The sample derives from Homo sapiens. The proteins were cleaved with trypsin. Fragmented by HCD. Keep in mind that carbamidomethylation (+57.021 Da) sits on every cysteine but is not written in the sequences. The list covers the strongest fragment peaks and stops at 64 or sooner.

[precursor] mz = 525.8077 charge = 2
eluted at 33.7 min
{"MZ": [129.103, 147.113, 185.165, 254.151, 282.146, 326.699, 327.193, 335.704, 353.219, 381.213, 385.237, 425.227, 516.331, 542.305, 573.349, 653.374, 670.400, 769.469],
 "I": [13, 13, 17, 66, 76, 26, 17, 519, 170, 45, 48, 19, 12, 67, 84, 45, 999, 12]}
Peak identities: y1 +K (147.113), y4 +NRV (516.331), y5 +G (573.349), y6 +P (670.400), y6 2+ (335.704), y7 +V (769.469), y7 2+ (385.237), b3 +[-17.0265]-QGI (282.146), b4 +V (381.213), y1-H2O (129.103), y6-NH3 (653.374), y6-NH3 2+ (327.193), a3 (254.151), a4 (353.219), internal PGNR (425.227)
Best hit: [-17.0265]-QGIVPGNRVK - very strong, 99%
Modifications: cyclisation to pyroglutamate on the N-terminus | Mass error: +2.5 ppm | Explained intensity: 95% | Backbone bonds with an ion: 5 of 9 | Source protein: Enhancer of filamentation 1 (NEDD9, Q14511) | Residues: 52-61 | Organism: Homo sapiens | Precursor neutral mass: 1049.601 Da | Order not fixed by the main ion series: Q1-I3, N7-V9